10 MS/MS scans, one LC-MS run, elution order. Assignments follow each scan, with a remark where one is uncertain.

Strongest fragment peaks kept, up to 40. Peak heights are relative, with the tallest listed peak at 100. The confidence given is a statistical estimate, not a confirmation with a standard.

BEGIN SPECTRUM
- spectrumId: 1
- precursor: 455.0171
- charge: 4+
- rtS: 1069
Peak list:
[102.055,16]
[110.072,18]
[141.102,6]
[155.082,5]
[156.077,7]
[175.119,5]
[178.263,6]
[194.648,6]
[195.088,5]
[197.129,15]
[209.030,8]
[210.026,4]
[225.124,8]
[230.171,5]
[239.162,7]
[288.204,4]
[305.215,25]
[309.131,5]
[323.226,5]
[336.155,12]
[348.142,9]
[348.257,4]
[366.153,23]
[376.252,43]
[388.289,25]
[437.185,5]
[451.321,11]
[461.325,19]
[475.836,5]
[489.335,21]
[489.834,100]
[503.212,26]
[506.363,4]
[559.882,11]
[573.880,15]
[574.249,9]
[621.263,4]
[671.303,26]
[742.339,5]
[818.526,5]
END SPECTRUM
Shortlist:
1. [TMTpro]-ALK[TMTpro]GPAPAHGH[Oxidation]H - likely
2. [TMTpro]-ALK[TMTpro]GPAPAHGHH[Oxidation] - unlikely
Annotated peaks (best match): y1 +H (156.077); y2 +H[Oxidation] (309.131); y3 +G (366.153); y4 +H (503.212); y5 +A (574.249); y6 +P (671.303); y6++ (336.155); y7 +A (742.339); b1 +[TMTpro]-A (376.252); b2 +L (489.335); b3++ +K[TMTpro] (461.325); b4++ +G (489.834); b6++ +PA (573.880); y3-H2O (348.142); a1 (348.257); int(GP) (155.082); int(HG) (195.088); immonium H (110.072); tag ion (305.215)

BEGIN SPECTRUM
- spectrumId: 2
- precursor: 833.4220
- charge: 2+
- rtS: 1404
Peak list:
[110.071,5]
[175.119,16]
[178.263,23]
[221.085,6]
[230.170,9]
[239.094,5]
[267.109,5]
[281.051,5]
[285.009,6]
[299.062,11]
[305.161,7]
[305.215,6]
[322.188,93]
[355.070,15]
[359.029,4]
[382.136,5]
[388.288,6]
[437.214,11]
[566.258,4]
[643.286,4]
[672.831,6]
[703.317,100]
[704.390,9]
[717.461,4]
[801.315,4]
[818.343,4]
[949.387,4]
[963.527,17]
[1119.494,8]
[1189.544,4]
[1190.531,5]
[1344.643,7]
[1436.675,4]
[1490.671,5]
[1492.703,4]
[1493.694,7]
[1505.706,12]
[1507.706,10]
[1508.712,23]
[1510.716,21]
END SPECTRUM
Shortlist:
1. [TMTpro]-KNGLMDHEDFR - likely
2. K[TMTpro]NGLMDHEDFR - unlikely
Protein: Alpha-actinin-2 (Actn2, Q9JI91) | Organism: Mus musculus
Annotated peaks (best match): y1 +R (175.119); y2 +F (322.188); y3 +D (437.214); y4 +E (566.258); y5 +H (703.317); y6 +D (818.343); y7 +M (949.387); y9 +GL (1119.494); b4 (717.461); b6 +MD (963.527); b9++ +HED (672.831); y2-NH3 (305.161); y6-NH3 (801.315); int(HE) (267.109); int(DHE) (382.136); immonium H (110.071); tag ion (305.215)

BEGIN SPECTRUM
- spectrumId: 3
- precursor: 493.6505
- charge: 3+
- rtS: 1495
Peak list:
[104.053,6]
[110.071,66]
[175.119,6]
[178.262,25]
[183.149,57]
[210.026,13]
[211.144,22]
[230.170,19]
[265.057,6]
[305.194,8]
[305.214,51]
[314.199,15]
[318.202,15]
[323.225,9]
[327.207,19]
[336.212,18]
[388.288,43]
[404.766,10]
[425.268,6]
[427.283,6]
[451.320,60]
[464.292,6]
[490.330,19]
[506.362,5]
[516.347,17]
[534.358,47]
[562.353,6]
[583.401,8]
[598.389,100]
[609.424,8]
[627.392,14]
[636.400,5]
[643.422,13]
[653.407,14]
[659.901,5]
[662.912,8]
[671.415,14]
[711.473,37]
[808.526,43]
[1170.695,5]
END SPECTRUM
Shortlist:
1. K[TMTpro]THPLFK[TMTpro] - likely
2. [TMTpro]-KTHPLFK[TMTpro] - unlikely
Annotated peaks (best match): y1 +K[TMTpro] (451.320); y2 +F (598.389); y3 +L (711.473); y4 +P (808.526); y4++ (404.766); b2 +K[TMTpro]T (534.358); b3 +H (671.415); b3++ (336.212); b2-H2O (516.347); b3-H2O (653.407); b3-H2O++ (327.207); a2 (506.362); a3 (643.422); int(PL-CO) (183.149); int(PL) (211.144); immonium H (110.071); tag ion (305.214)

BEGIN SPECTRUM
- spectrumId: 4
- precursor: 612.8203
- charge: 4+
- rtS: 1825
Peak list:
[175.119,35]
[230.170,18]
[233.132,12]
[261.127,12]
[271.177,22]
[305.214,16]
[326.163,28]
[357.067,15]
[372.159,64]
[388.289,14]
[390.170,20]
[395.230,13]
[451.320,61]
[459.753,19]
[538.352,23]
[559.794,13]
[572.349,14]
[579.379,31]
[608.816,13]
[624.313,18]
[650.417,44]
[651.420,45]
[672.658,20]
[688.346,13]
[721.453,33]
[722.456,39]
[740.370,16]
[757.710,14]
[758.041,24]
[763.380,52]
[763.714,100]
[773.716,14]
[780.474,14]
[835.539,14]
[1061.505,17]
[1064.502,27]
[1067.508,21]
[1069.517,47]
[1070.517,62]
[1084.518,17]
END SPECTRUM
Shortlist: no reliable match

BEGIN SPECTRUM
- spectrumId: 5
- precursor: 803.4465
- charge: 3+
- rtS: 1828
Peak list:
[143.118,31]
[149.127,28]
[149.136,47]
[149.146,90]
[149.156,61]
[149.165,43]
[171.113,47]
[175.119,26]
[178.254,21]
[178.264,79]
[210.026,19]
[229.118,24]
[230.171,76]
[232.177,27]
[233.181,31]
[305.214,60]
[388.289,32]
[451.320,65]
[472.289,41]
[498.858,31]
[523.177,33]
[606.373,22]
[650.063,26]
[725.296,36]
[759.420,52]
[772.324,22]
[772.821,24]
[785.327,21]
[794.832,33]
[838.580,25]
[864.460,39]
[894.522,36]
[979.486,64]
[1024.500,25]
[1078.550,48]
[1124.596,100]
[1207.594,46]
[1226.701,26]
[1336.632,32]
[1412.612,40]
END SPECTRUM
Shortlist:
1. SEEDMK[TMTpro]GSEDLK[TMTpro]K[TMTpro] - unlikely
Annotated peaks: y1 +K[TMTpro] (451.320); y3++ +LK[TMTpro] (498.858); b6 (1024.500); b10 (1412.612); b12++ +LK[TMTpro] (979.486); tag ion (305.214)

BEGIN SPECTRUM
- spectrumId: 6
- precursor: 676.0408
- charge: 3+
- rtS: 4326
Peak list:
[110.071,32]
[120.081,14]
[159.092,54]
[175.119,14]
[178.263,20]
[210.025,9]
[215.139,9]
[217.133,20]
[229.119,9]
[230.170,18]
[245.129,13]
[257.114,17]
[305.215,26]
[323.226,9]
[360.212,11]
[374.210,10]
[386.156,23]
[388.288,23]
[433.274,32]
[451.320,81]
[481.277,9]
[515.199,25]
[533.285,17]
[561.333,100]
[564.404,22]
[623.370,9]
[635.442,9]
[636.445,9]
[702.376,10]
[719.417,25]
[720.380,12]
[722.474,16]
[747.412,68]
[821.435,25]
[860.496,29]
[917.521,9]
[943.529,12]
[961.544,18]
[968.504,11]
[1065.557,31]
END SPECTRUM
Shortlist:
1. [TMTpro]-QQWITPFTN[Ammonia-loss]GDK[TMTpro] - possible
Annotated peaks: y1 +K[TMTpro] (451.320); y3 +GD (623.370); y4 +N[Ammonia-loss] (720.380); y5 +T (821.435); y6 +F (968.504); y7 +P (1065.557); y7++ (533.285); b1 +[TMTpro]-Q (433.274); b2 +Q (561.333); b3 +W (747.412); b4 +I (860.496); b5 +T (961.544); y4-H2O (702.376); b5-H2O (943.529); a3 (719.417); int(IT) (215.139); int(PF-CO) (217.133); int(PF) (245.129); immonium F (120.081); immonium W (159.092); tag ion (305.215)

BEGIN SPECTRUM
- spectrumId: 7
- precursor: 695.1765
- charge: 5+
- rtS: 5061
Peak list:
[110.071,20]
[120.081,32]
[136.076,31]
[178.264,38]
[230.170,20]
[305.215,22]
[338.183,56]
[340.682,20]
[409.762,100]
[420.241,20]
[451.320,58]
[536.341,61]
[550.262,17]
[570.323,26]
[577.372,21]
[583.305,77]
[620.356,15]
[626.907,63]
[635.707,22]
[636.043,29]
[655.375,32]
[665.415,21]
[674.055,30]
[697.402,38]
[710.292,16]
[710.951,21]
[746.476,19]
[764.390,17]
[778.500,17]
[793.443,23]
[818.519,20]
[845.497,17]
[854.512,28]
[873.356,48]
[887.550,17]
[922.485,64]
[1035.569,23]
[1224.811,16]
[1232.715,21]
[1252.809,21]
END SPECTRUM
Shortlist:
1. [TMTpro]-IIENLHDVAYK[TMTpro]NALANPLYC[Carbamidomethyl]PDYR at M+1 - probable
Formula: C145[13C]14H246N36[15N]4O44S | Calculated mass: 3469.8313 Da | Explained intensity: 30% | Protein: Cytochrome b-c1 complex subunit 2, mitochondrial (Uqcrc2, Q9DB77) | Organism: Mus musculus | Stretches of unproven order: I1-L5, H6-D7, V8-A9, Y10-K11, N12-A13, L14-L18, P21-D22, Y23-R24
Annotated peaks: y2 +YR (338.183); y4 +PD (550.262); y5 +C[Carbamidomethyl] (710.292); y6 +Y (873.356); b5 (887.550); b7++ +HD (570.323); b9++ +VA (655.375); b11+++ +YK[TMTpro] (635.707); b13+++ +NA (697.402); immonium H (110.071); immonium Y (136.076); tag ion (305.215); b11+++ M+1 (636.043)

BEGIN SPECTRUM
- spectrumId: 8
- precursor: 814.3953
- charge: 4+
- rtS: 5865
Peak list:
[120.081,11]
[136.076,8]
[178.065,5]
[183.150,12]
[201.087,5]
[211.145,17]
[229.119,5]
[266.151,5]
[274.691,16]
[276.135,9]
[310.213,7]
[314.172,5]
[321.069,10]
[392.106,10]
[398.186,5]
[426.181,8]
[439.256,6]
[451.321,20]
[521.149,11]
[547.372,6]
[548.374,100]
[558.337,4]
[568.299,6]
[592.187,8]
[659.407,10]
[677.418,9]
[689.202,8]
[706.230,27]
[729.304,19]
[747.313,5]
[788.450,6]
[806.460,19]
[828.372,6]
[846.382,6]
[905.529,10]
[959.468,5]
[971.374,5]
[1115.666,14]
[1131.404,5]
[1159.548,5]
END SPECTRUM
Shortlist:
1. C[Carbamidomethyl]C[Carbamidomethyl]AEANPPAC[Carbamidomethyl]YGTVLAEFQPLVEEPK[TMTpro] - confident
Formula: C136[13C]7H221N33[15N]2O45S3 | Calculated mass: 3253.5418 Da | Error: +3.1 ppm | Explained intensity: 87% | Protein: Albumin (Alb, P07724) | Organism: Mus musculus | Stretches of unproven order: P7-A9, Y11-Q19, P20-L21
Annotated peaks: y1 +K[TMTpro] (451.321); y2 +P (548.374); y2++ (274.691); y3 +E (677.418); y4 +E (806.460); y5 +V (905.529); y7 +PL (1115.666); y7++ (558.337); b2 +C[Carbamidomethyl]C[Carbamidomethyl] (321.069); b3 +A (392.106); b4 +E (521.149); b5 +A (592.187); b6 +N (706.230); b9 +PPA (971.374); b10 +C[Carbamidomethyl] (1131.404); y3-H2O (659.407); y4-H2O (788.450); b6-NH3 (689.202); int(PL-CO) (183.150); int(AE) (201.087); int(PL) (211.145); int(VE) (229.119); int(PPA) (266.151); int(FQ) (276.135); int(PLV) (310.213); int(LAE) (314.172); int(PPAC[Carbamidomethyl]) (426.181); int(PLVE) (439.256); int(PLVEE) (568.299); immonium F (120.081); immonium Y (136.076)

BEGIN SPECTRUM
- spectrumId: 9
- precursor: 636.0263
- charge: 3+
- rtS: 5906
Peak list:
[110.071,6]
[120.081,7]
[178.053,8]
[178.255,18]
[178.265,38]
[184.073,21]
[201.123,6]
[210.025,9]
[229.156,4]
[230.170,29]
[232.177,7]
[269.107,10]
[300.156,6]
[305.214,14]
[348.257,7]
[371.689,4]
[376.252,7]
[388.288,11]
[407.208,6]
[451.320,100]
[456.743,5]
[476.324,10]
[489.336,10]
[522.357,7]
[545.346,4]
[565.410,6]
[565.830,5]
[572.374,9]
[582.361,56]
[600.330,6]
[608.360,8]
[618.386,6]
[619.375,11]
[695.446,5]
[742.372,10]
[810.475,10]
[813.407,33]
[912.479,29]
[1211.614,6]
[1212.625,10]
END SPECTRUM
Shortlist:
1. HMVFLGGAVLADIMK[TMTpro] - confident
Formula: C81[13C]7H145N19[15N]2O21S2 | Calculated mass: 1905.0541 Da | Error: +1.6 ppm | Explained intensity: 54% | Protein: Actin-related protein 2 (Actr2, P61161) | Organism: Mus musculus | Stretches of unproven order: H1-M2, V3-G7, L10-A11
Annotated peaks: y1 +K[TMTpro] (451.320); y2 +M (582.361); y3 +I (695.446); y4 +D (810.475); b2 +HM (269.107); b7 (742.372); b7++ (371.689); b8 +A (813.407); b8++ (407.208); b9 +V (912.479); b9++ (456.743); int(LAD) (300.156); immonium H (110.071); immonium F (120.081); tag ion (305.214)

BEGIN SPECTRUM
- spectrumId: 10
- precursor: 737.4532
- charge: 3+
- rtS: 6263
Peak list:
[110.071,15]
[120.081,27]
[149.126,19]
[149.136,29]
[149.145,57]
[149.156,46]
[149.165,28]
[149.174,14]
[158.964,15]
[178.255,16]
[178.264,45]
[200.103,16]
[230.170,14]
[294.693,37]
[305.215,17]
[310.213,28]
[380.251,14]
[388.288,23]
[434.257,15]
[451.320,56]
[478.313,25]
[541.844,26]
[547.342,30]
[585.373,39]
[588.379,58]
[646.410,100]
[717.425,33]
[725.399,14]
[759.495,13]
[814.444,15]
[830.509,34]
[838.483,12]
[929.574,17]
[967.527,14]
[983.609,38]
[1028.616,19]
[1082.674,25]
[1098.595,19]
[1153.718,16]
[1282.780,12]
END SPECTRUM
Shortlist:
1. [TMTpro]-EIVLE[Dehydrated]LVAQVLEHK[TMTpro] - probable
Formula: C90[13C]14H174N20[15N]4O27 | Calculated mass: 2209.3331 Da | Error: +2.1 ppm | Explained intensity: 48% | Protein: Calsequestrin-2 (Casq2, O09161) | Organism: Mus musculus | Stretches of unproven order: E5-L6
Annotated peaks: y1 +K[TMTpro] (451.320); y2 +H (588.379); y2++ (294.693); y3 +E (717.425); y4 +L (830.509); y5 +V (929.574); b1 +[TMTpro]-E (434.257); b2 +I (547.342); b3 +V (646.410); b4 +L (759.495); b6 +E[Dehydrated]L (983.609); b7 +V (1082.674); b8 +A (1153.718); int(AQ) (200.103); immonium H (110.071); tag ion (305.215)

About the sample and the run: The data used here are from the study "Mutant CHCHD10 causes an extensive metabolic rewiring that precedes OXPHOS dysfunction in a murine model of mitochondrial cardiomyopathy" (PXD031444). Origin (species): Mus musculus. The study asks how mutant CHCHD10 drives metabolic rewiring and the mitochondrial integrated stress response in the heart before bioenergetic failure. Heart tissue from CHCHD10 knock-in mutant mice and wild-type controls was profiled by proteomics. Sample conditions: material: heart. Digestion: trypsin. Instrument = Orbitrap Fusion Lumos; fragmentation = HCD.